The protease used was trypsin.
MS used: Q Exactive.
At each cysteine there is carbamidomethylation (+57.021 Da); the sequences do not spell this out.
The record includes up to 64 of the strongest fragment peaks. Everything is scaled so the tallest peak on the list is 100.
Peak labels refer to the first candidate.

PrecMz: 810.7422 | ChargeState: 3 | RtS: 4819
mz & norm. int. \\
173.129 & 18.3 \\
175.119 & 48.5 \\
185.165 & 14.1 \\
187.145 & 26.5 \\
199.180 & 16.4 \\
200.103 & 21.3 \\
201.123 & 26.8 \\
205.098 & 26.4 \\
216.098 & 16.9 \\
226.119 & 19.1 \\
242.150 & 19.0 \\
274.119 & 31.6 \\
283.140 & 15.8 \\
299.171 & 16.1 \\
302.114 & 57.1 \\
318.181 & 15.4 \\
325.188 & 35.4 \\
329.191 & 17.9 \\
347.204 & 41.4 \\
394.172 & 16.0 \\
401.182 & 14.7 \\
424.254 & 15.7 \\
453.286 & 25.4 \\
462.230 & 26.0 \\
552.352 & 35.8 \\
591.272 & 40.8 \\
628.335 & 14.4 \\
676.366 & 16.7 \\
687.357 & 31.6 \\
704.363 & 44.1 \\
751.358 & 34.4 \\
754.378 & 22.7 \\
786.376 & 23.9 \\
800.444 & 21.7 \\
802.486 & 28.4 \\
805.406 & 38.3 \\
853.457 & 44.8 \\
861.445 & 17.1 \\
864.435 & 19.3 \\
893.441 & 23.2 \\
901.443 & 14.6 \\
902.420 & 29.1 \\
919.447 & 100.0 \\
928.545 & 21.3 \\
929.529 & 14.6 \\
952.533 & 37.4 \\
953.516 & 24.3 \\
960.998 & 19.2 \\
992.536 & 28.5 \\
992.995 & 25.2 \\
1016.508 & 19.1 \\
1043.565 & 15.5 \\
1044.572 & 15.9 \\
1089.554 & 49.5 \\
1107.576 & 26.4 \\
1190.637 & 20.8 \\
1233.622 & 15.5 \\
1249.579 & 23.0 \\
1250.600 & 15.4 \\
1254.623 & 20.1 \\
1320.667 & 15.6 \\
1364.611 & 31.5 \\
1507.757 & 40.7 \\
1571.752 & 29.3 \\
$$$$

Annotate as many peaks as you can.
175.12 y1 +R, 329.19 y3 +GP, 751.36 y6 +FQM[+15.9949], 864.44 y7 +I, 992.54 y8 +K, 1107.58 y9 +D, 1254.62 y10 +F, 1571.75 y13 +STE, 786.38 y13++, 893.44 y15++ +TI, 993.00 y17++ +AQ, 205.10 b2 +FG, 318.18 b3 +I, 687.36 y6-CH4SO, 800.44 y7-CH4SO, 1043.57 y9-CH4SO, 1089.55 y9-H2O, 1190.64 y10-CH4SO, 1507.76 y13-CH4SO, 754.38 y13-CH4SO++, 861.45 y15-CH4SO++, 961.00 y17-CH4SO++, 299.17 GIQ internal, 302.11 M[+15.9949]GP internal, 1044.57 y9-CH4SO isotope

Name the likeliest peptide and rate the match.
1. FGIQAQTISTEFDKIFQM[+15.9949]GPR, probability 99%

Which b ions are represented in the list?
b2 and b3.

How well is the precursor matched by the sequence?
Calc. m/z 810.7423, error -0.1 ppm.

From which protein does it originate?
Proteasome subunit beta (DPMN_057576, A0A9D4HEI1), residues 28 to 48.